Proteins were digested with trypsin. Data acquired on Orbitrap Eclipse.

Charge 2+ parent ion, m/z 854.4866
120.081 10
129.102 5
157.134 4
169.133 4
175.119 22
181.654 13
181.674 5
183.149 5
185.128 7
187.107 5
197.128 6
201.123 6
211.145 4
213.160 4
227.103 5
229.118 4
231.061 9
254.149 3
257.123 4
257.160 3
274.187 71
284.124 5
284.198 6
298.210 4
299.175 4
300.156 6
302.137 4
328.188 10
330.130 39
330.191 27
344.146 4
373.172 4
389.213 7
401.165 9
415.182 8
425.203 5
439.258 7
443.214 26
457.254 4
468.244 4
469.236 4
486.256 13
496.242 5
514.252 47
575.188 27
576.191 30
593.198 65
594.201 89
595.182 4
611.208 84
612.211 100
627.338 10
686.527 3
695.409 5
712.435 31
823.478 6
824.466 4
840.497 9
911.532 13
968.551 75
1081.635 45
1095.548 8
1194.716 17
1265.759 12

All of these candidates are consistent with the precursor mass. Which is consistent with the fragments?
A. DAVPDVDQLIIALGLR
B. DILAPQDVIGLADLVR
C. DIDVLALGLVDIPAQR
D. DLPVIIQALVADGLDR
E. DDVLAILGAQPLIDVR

Final answer: E, DDVLAILGAQPLIDVR.

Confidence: very strong, 99%
Fragment assignments: y9 (968.551), y2 (274.187), b5 (514.252), y10 (1081.635), b3 (330.130), y6 (712.435), b4 (443.214), y1 (175.119), y11 (1194.716), a5 (486.256), y8 (911.532), y12 (1265.759), b6 (627.338), DVL internal (328.188), y7 (840.497), b2 (231.061), LA internal (185.128), y3 (389.213), PLID internal (439.258), VLA internal (284.198), ID-CO internal (201.123), b4-H2O (425.203), PL-CO internal (183.149), y6-NH3 (695.409), b5-H2O (496.242), VL internal (213.160), LAI internal (298.210), GAQ internal (257.123), LA-CO internal (157.134), PL internal (211.145), a3 (302.137), ID internal (229.118), y2-NH3 (257.160)